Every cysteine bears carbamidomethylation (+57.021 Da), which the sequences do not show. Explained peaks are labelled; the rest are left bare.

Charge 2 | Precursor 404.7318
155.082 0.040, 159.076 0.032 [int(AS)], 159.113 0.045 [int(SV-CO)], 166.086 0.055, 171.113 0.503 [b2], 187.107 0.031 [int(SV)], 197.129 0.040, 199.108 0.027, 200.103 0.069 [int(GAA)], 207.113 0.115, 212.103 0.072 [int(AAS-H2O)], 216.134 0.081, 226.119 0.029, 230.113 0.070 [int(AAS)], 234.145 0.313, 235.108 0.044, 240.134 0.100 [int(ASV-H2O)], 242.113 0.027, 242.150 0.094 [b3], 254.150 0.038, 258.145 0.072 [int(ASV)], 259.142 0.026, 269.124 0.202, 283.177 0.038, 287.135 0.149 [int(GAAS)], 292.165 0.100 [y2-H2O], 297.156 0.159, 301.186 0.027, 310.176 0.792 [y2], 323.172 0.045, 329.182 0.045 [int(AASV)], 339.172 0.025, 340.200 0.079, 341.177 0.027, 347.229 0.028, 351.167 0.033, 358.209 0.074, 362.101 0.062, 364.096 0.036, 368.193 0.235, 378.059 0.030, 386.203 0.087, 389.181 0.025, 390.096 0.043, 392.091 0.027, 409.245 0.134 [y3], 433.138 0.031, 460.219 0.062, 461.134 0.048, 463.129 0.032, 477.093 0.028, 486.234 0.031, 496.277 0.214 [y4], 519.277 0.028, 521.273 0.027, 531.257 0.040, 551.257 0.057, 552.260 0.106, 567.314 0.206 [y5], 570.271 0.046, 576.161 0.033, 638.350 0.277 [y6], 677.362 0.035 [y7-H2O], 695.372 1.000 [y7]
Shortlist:
  LGAASVYK	0.99
Formula: C37H61N9O11 | Calculated mass: 807.4491 Da | Share of listed intensity explained: 60% | Cleavages seen: 6 of 7 | Taxon: Ruegeria pomeroyi | Observed mass: 807.449 Da

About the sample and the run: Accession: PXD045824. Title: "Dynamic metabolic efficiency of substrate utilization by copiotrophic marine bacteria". Organisms in this study: Alteromonas macleodii and Ruegeria pomeroyi DSS-3. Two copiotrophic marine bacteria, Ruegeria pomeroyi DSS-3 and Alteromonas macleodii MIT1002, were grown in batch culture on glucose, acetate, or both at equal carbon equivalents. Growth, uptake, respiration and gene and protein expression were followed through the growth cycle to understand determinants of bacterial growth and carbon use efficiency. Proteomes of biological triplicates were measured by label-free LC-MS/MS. Experimental condition: strain: DSS-3; material: cells; medium: glucose + acetate. Digest: trypsin. The mass spectrometer used for acquisition was Orbitrap Fusion.